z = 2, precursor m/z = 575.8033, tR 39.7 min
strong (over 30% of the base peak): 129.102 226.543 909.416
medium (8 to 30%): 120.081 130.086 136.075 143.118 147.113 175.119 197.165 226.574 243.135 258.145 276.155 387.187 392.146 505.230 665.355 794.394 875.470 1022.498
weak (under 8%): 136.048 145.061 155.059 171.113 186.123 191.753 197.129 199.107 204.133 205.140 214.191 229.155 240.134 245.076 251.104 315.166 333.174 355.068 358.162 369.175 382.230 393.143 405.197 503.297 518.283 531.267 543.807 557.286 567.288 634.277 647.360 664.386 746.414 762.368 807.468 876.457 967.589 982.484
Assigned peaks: 147.113 y1 +K, 276.155 y2 +E, 405.197 y3 +E, 518.283 y4 +L, 665.355 y5 +F, 333.174 y5^2, 794.394 y6 +E, 909.416 y7 +D, 1022.498 y8 +I, 746.414 b6, 129.102 y1-H2O, 130.086 y1-NH3, 258.145 y2-H2O, 387.187 y3-H2O, 214.191 a2, 567.288 prec-NH3^2, 358.162 internal-IDE, 392.146 internal-DEF, 505.230 internal-IDEF, 120.081 imm F
Peptide call: KIDEFLEEK
Assignment confidence: 99%
Formula: C52H83N11O18
Precursor mass error: +0.3 ppm
Matched intensity: 55%
Cleavages seen: 8 of 8
Source protein: L-asparaginase/GlutRNAGln amidotransferase subunit D (Ferpe_1903, H9UEK9)
Protein positions: 78-86
Taxon: Fervidobacterium pennivorans
Measured neutral mass: 1149.592 Da
Order not fixed by the main ion series: none

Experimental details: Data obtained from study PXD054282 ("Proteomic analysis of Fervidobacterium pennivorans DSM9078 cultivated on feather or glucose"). The sample derives from Fervidobacterium pennivorans DSM 9078. The sample: strain: DSM 9078; genome: CP003260. Cleaved with trypsin. The measurements were made on Orbitrap Exploris 480.